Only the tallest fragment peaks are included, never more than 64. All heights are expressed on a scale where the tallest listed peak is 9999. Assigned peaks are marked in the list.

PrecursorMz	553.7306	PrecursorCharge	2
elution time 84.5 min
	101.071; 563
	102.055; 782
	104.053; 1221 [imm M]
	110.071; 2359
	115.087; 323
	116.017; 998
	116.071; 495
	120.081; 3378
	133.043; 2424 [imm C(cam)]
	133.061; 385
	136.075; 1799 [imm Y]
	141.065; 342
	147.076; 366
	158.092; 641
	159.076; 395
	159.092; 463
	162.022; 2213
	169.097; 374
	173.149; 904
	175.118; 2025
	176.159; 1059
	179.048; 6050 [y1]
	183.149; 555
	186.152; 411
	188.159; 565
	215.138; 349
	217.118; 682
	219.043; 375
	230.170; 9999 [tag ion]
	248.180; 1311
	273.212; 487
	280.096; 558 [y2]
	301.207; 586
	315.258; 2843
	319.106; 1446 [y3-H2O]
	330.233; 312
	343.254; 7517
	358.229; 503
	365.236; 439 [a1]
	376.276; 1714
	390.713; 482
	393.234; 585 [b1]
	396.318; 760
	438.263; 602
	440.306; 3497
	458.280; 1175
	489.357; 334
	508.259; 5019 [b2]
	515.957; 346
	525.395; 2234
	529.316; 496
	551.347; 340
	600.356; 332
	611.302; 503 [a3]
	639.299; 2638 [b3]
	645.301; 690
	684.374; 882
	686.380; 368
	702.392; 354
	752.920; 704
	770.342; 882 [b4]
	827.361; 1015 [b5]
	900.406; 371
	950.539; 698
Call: [TMT6plex]-YDMMGTC[Carbamidomethyl] (very strong)
Molecular formula: C42[13C]4H72N9[15N]O15S3
Monoisotopic mass: 1105.4445 Da
Precursor error: +1.9 ppm
Share of listed intensity explained: 40%
Backbone bonds with an ion: 6 of 6
Taxon: Equus caballus
Neutral mass: 1105.447 Da
Order taken from the database: none

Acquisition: Organism(s): Equus caballus. Conditions of this sample: material: saliva; mixed conditions: acute abdominal disease and healthy horses with pooled internal standard. Digestion was done with trypsin. Recorded on Q Exactive Plus.